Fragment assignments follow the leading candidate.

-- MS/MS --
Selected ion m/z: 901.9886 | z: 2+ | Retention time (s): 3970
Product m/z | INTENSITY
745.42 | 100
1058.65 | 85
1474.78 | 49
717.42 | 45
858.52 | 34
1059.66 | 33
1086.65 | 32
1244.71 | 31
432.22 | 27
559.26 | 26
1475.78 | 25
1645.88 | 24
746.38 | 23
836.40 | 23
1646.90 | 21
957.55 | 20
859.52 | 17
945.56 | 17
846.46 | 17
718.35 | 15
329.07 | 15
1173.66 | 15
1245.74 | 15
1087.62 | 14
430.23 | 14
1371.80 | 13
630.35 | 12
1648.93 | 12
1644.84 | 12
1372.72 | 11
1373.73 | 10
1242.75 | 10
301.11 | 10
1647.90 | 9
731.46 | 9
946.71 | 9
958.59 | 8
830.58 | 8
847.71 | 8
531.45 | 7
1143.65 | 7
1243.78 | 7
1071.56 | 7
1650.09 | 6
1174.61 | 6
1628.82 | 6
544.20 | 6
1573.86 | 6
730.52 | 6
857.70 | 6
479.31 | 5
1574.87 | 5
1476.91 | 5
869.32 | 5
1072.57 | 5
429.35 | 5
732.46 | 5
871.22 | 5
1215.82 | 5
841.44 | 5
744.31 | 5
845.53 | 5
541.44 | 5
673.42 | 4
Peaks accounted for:
| m/z | ion |
|---|---|
| 432.22 | y4 |
| 717.42 | y7 +GVE |
| 846.46 | y8 +E |
| 945.56 | y9 +V |
| 1058.65 | y10 +I |
| 1173.66 | y11 +D |
| 1244.71 | y12 +A |
| 1373.73 | y13 +E |
| 1474.78 | y14 +T |
| 430.23 | b2 +(+229.16)-VT |
| 559.26 | b3 +E |
| 630.35 | b4 +A |
| 745.42 | b5 +D |
| 858.52 | b6 +I |
| 957.55 | b7 +V |
| 1086.65 | b8 +E |
| 1143.65 | b9 +G |
| 1242.75 | b10 +V |
| 1371.80 | b11 +E |
| 1628.82 | b14 +GSL |
| 544.20 | y5-NH3 |
| 541.44 | b3-H2O |
| 841.44 | b6-NH3 |
| 531.45 | a3 |
| 830.58 | a6 |
| 718.35 | y7 M+1 |
| 746.38 | b5 M+1 |
| 859.52 | b6 M+1 |
| 946.71 | y9 M+1 |
| 958.59 | b7 M+1 |
| 1059.66 | y10 M+1 |
| 1087.62 | b8 M+1 |
| 1174.61 | y11 M+1 |
| 1243.78 | b10 M+1 |
| 1245.74 | y12 M+1 |
| 1372.72 | b11 M+1 |
| 1475.78 | y14 M+1 |
Rank 1: (+229.16)-VTEADIVEGVEGSLR, probability 0.99
Modifications: a TMT 6/10/11-plex tag on the N-terminus
Molecular formula: C74[13C]4H132N19[15N]O28
Theoretical neutral mass: 1801.9624 Da
Cleavages seen: 12 of 14
Neutral mass: 1801.963 Da
Order taken from the database: G12-L14

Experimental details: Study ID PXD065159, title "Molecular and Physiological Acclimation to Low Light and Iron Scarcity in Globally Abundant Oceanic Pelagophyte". The sample analysed here came from Pelagomonas calceolata. Recorded for this sample: strain: CCMP1756; material: cells; medium: Aquil synthetic seawater; mixed conditions: iron replete, deplete and resupply at high and low light, day and night, plus pooled reference; fraction: 3. The peptides come from proteins digested with trypsin. Instrument: LTQ Orbitrap Velos (fragmentation by CID). Low-resolution MS/MS; allow 0.5 m/z on fragment masses.